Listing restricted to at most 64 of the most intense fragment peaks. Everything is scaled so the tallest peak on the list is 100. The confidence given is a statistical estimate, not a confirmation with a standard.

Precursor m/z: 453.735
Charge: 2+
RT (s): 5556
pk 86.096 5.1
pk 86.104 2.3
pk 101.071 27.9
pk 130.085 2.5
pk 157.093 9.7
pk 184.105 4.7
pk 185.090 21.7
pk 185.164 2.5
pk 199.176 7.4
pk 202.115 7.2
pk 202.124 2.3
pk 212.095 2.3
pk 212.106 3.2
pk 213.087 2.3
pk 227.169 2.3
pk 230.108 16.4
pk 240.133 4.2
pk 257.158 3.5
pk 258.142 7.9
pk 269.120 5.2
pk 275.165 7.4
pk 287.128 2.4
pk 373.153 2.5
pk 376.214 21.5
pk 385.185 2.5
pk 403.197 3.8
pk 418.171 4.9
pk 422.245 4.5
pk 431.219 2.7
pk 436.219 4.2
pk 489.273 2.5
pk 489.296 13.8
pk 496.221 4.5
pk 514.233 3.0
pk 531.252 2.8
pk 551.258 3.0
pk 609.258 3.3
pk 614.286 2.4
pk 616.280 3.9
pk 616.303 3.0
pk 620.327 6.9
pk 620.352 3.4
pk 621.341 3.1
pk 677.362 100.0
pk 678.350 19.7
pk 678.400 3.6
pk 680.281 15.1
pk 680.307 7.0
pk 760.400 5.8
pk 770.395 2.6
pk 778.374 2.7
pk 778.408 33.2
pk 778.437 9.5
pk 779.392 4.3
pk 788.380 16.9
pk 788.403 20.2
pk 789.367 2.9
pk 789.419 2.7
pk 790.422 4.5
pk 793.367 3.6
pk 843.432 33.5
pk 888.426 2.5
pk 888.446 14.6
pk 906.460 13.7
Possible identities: {"(+57.02)-ATGMLTQK": "80%"}
Neutral mass: 905.455 Da
Peak assignments:
* 677.362 = y6
* 778.408 = y7
* 101.071 = a1
* 376.214 = y3
* 230.108 = b2
* 489.296 = y4
* 906.460 = prec
* 258.142 = y2-NH3
* 275.165 = y2
* 202.115 = a2
* 760.400 = y7-H2O
* 269.120 = b3-H2O
* 86.096 = Imm-L/I
* 418.171 = b4
* 403.197 = int TGML
* 257.158 = y2-H2O
* 620.352 = y5
* 212.106 = b2-H2O
* 531.252 = b5
* 130.085 = y1-NH3
* 614.286 = b6-H2O
* 287.128 = b3

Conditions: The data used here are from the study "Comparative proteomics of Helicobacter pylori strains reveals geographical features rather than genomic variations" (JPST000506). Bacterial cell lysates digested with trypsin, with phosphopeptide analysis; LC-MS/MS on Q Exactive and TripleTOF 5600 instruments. Peptides were generated by digestion with trypsin.